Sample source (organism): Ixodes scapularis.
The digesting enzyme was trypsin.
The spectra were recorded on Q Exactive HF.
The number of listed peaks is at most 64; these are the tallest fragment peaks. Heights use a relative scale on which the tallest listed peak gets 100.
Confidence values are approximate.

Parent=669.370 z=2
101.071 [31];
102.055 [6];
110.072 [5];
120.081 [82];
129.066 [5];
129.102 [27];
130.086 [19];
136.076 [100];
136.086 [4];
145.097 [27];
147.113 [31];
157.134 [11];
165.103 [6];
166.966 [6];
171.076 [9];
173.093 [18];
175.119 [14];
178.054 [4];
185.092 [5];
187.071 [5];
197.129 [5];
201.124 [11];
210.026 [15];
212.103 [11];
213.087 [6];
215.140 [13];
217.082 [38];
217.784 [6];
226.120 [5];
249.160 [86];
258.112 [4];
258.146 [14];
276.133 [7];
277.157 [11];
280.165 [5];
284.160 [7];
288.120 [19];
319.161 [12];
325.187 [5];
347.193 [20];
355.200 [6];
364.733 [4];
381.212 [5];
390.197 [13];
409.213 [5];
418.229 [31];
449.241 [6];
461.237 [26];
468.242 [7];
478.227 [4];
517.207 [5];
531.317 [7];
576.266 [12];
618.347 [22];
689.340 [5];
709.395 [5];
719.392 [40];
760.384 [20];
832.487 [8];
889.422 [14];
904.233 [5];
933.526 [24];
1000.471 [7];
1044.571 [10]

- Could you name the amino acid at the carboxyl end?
  Lysine (K).

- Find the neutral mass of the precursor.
  Result 1336.725 Da; calc: (m/z − 1.00728) × 2.

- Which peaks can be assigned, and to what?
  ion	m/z
Imm-Q	101.071
Imm-E	102.055
y1-18	129.102
y1-17	130.086
Imm-Y	136.076
y1	147.113
internal-TL-18	197.129
internal-SI	201.124
internal-TL	215.140
a2	249.160
y2-18	258.146
b2	277.157
y3	347.193
y4	418.229
y5	531.317
y6	618.347
y7	719.392
y8	832.487
y9	933.526
b10-18	1044.571

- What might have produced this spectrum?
  YLQTLTSIAAEK (99%)

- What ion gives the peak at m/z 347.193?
  The annotation at m/z 347.193 is y3, which stands for the last 3 residues (AEK), charge 1+.

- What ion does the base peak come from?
  m/z 136.076, ion Imm-Y, the immonium ion of tyrosine.